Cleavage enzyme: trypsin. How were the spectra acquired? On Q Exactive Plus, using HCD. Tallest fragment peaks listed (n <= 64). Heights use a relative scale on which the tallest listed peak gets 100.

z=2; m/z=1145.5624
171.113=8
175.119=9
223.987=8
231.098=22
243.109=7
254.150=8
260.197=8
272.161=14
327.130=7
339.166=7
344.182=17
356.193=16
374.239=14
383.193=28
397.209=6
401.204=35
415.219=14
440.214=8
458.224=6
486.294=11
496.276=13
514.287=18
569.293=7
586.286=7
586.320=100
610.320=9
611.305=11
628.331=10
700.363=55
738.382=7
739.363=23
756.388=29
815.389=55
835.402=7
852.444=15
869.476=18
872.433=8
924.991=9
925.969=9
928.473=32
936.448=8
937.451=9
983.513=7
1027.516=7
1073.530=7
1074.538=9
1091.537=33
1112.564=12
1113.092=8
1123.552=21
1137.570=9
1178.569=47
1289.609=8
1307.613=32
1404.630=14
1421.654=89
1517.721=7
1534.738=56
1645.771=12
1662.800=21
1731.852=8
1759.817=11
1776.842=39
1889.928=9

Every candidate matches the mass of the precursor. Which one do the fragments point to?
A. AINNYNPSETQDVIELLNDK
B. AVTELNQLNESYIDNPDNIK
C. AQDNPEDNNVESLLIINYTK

Candidate B: AVTELNQLNESYIDNPDNIK.

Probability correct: 99%
Assigned peaks:
ion	m/z
b2	171.113
internal-TE	231.098
internal-NQ	243.109
b3-H2O	254.150
y2	260.197
b3	272.161
internal-DNP	327.130
internal-TEL	344.182
internal-LNQ	356.193
y3	374.239
b4-H2O	383.193
b4	401.204
internal-IDNP	440.214
internal-TELN	458.224
a5	486.294
b5-H2O	496.276
b5	514.287
y5-NH3	569.293
y5	586.320
b6-H2O	610.320
b6-NH3	611.305
b6	628.331
y6	700.363
b7-H2O	738.382
b7-NH3	739.363
b7	756.388
y7	815.389
b8-NH3	852.444
b8	869.476
y8	928.473
b9	983.513
y9-H2O	1073.530
y9	1091.537
b10	1112.564
y10	1178.569
y11-H2O	1289.609
y11	1307.613
y12-NH3	1404.630
y12	1421.654
y13-NH3	1517.721
y13	1534.738
y14-NH3	1645.771
y14	1662.800
y15-NH3	1759.817
y15	1776.842
y16	1889.928